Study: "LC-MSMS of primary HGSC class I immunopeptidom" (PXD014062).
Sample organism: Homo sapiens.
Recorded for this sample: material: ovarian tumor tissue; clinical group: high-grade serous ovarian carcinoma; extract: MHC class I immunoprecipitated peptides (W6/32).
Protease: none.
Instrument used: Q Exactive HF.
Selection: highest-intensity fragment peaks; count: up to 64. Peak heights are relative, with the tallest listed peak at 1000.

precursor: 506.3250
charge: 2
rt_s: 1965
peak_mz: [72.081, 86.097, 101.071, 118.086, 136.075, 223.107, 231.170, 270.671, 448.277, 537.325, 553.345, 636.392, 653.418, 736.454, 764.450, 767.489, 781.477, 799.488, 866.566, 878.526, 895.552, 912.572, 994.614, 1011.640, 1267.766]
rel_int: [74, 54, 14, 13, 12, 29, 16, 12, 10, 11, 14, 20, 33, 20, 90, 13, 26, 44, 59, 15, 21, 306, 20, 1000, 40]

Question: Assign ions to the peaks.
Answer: 1011.640 (p), 912.572 (y(7)), 764.450 (b(6)-NH3), 72.081 (Imm-V), 86.097 (Imm-L/I), 653.418 (b(5)), 781.477 (b(6)), 895.552 (y(7)-NH3), 636.392 (b(5)-NH3), 231.170 (y(2)), 101.071 (Imm-Q), 767.489 (y(6)-NH3), 118.086 (y(1)), 270.671 (b(4)++), 448.277 (y(7)-NH3++)

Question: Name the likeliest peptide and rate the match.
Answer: VQRRLQLV, 99%